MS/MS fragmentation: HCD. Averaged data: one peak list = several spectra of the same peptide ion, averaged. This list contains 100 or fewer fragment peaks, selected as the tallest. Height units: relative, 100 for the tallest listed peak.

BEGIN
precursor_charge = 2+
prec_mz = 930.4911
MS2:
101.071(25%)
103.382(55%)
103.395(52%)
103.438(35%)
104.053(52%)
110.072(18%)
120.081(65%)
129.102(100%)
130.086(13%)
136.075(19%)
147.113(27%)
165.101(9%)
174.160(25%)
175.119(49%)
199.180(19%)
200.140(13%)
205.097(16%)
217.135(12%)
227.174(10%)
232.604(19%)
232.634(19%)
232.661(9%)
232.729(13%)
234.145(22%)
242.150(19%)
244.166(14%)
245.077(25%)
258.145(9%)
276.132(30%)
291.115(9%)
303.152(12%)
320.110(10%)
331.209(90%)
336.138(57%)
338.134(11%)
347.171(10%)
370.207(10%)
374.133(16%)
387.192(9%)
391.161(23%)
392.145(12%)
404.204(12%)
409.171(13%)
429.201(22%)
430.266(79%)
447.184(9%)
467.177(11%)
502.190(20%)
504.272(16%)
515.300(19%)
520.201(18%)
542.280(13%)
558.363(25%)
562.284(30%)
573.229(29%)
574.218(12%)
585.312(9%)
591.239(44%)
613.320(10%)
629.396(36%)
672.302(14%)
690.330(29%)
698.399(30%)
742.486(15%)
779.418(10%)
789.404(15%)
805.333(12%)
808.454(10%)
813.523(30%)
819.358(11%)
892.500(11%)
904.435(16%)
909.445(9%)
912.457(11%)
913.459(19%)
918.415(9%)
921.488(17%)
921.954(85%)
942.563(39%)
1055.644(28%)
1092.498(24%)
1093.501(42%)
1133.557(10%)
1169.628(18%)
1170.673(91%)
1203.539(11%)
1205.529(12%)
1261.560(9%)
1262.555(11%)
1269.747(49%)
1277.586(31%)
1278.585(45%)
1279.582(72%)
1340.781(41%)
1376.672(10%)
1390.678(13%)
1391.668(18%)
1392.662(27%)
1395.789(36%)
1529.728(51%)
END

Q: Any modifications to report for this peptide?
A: No, none.

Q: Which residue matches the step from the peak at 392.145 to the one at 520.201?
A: The gap comes to 128.056. The residue that fits is glutamine (Q), residue mass 128.059.

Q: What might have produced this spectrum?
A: {"EDFQAVDIEAIAKPVSK": "confident, 99%"}

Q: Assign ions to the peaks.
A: {"147.113": "y1 +K", "234.145": "y2 +S", "430.266": "y4 +PV", "558.363": "y5 +K", "629.396": "y6 +A", "742.486": "y7 +I", "813.523": "y8 +A", "942.563": "y9 +E", "1055.644": "y10 +I", "1170.673": "y11 +D", "1269.747": "y12 +V", "1340.781": "y13 +A", "808.454": "y15++ +FQ", "245.077": "b2 +ED", "392.145": "b3 +F", "520.201": "b4 +Q", "591.239": "b5 +A", "805.333": "b7 +VD", "918.415": "b8 +I", "129.102": "y1-H2O", "130.086": "y1-NH3", "374.133": "b3-H2O", "502.190": "b4-H2O", "573.229": "b5-H2O", "574.218": "b5-NH3", "672.302": "b6-H2O", "921.488": "prec-H2O++", "347.171": "internal FQA", "391.161": "internal DFQ", "429.201": "internal DIEA", "101.071": "imm Q", "120.081": "imm F"}

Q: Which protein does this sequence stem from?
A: Glyoxylate carboligase (gcl, P0AEP7), residues 112 to 128.

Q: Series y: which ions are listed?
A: y1, y2, y4, y5, y6, y7, y8, y9, y10, y11, y12, y13 and y15.